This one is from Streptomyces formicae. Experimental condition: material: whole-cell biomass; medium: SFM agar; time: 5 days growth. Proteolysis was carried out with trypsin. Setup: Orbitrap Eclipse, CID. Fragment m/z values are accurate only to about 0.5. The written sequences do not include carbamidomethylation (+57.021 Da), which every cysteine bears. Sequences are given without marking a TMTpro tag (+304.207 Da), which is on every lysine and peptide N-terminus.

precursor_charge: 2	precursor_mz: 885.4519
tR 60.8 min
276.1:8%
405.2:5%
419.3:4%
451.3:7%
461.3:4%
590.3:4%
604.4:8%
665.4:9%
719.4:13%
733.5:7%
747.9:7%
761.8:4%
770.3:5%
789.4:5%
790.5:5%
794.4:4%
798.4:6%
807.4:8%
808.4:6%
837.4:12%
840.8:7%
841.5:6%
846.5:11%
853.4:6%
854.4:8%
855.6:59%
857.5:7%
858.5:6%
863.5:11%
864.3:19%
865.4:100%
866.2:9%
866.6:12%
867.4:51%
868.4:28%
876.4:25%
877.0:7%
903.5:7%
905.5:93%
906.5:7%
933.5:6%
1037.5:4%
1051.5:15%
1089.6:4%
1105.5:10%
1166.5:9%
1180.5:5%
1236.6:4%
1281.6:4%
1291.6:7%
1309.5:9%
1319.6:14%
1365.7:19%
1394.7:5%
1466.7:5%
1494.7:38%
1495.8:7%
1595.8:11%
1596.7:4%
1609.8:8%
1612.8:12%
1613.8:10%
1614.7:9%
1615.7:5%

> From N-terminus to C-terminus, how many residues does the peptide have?
The peptide is 12 residues long.

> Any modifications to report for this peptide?
No.

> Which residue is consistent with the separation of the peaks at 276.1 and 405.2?
The peaks are 129.1 apart, matching glutamate (E) with residue mass 129.0.

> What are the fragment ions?
276.1 → y2 +TR
405.2 → y3 +E
794.4 → y6 +LFE
865.4 → y7 +A
1051.5 → y9 +AD
1180.5 → y10 +E
1309.5 → y11 +E
461.3 → b1 +R
590.3 → b2 +E
719.4 → b3 +E
790.5 → b4 +A
905.5 → b5 +D
1089.6 → b7 +AL
1236.6 → b8 +F
1365.7 → b9 +E
1494.7 → b10 +E
747.9 → b10++
1595.8 → b11 +T
798.4 → b11++
1291.6 → y11-H2O
1466.7 → a10
876.4 → precursor-H2O++
906.5 → b5 isotope
1495.8 → b10 isotope
1596.7 → b11 isotope

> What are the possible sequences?
REEADALFEETR, 99%

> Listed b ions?
b1, b2, b3, b4, b5, b7, b8, b9, b10 and b11.

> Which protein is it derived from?
Cellulose-binding protein (J4032_07335, A0ABY3WIB8), residues 156 to 167 (not unique: other genes encoding it, 1).

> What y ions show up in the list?
y2, y3, y6, y7, y9, y10 and y11.